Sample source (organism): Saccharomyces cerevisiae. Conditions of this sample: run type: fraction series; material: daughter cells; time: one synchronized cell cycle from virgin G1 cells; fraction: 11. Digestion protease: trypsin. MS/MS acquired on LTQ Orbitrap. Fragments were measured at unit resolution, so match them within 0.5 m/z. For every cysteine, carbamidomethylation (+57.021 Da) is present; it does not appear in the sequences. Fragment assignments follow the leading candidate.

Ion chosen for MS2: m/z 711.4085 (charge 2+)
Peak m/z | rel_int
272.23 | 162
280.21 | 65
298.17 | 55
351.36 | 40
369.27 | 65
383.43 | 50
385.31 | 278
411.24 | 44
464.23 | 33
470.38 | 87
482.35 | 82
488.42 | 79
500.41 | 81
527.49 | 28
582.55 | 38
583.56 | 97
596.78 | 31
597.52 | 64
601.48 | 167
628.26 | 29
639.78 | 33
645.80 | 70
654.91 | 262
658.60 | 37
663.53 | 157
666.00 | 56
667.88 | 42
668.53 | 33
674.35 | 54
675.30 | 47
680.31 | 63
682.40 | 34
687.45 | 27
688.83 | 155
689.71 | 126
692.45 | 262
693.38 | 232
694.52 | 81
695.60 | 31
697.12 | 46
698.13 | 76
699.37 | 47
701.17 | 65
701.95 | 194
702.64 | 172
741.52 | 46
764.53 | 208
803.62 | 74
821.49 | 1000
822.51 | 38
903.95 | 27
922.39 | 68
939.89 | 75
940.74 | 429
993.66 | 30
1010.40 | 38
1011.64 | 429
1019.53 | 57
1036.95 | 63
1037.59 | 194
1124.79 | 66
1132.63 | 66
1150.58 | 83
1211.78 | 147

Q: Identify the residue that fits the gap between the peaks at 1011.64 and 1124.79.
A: Taking the difference yields 113.15, in agreement with leucine or isoleucine (L/I), residue mass 113.08.

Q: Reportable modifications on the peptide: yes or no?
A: Yes, the following: a heavy SILAC label on R13.

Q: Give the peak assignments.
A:
940.74 y8
1011.64 y9
654.91 y12 2+
702.64 prec-H2O 2+
1211.78 y11
482.35 b5
488.42 y4-H2O
1124.79 y10
280.21 b3-H2O
298.17 b3
383.43 a4
411.24 b4
464.23 b5-H2O
993.66 y9-H2O

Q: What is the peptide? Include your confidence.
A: IPSIALGTYDIPR[+6.0201]
P(correct): 0.98

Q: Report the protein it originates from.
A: Uncharacterized oxidoreductase YJR096W (YJR096W, P47137), residues 14 to 26.

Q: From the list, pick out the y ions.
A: y8, y9, y10, y11 and y12.